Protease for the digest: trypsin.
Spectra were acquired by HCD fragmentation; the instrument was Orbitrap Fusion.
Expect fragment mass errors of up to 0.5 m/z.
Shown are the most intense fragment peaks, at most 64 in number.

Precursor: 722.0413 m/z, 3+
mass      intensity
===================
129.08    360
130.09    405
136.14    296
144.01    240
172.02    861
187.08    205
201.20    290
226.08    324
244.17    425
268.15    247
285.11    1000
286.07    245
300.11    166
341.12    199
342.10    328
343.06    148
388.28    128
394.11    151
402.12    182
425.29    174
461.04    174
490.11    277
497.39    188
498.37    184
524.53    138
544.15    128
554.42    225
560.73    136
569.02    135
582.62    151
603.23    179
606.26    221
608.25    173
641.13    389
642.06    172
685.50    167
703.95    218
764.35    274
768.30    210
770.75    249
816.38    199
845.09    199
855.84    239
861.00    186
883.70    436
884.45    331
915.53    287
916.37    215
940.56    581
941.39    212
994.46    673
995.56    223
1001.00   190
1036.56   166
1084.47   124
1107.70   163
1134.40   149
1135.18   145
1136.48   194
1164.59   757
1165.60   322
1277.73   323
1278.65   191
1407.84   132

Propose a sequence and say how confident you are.
NGIIGDMGELGITESFQVKR, 99%

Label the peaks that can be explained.
- y3+, 402.12
- y6+, 764.35
- y8+, 994.46
- y9+, 1107.70
- y9++, 554.42
- y10+, 1164.59
- y11+, 1277.73
- y12++, 703.95
- y15++, 855.84
- y16++, 883.70
- y17++, 940.56
- b2+, 172.02
- b3+, 285.11
- b3-NH3+, 268.15
- a2+, 144.01
- y10+ 13C, 1165.60
- y11+ 13C, 1278.65